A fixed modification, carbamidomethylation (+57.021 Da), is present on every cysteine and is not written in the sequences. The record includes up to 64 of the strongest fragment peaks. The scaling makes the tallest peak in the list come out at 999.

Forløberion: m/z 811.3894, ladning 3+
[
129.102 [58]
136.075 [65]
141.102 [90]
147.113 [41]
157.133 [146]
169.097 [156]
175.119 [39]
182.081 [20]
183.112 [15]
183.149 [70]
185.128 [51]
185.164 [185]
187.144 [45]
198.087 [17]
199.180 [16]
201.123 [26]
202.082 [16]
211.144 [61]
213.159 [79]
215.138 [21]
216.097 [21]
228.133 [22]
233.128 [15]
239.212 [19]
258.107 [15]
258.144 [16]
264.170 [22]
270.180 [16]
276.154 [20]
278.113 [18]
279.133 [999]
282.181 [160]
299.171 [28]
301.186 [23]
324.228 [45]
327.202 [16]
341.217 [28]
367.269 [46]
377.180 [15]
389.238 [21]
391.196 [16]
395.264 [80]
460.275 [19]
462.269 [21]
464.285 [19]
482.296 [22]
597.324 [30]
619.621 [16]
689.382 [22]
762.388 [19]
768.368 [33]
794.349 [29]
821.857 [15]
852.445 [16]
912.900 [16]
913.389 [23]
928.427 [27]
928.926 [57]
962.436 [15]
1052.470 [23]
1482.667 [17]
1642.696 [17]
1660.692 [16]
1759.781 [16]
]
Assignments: 129.102 [y1-18] | 136.075 [Y immonium] | 147.113 [y1] | 157.133 [a2] | 185.128 [b2] | 258.144 [y2-18] | 276.154 [y2] | 299.171 [b3] | 389.238 [y3] | 460.275 [y4] | 689.382 [y6] | 852.445 [y7] | 1482.667 [y12]
Best hit: AINSSGLAHVEN[Deamidated]EEQYTQALEK, tentative, 60% or AINSSGLAHVENEEQ[Deamidated]YTQALEK, doubtful, 30% or something else, doubtful, 10%
These differ only in where the modification sits.
Species: Homo sapiens

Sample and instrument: Sample from Homo sapiens. Recorded for this sample: clinical group: histologically normal; time: fetal; material: heart; extract: basic reversed-phase peptide fractionation; method: basic reversed-phase fractionation, LTQ Orbitrap Elite; fraction: 14. The proteins had been digested by trypsin. How were the ions fragmented? By HCD.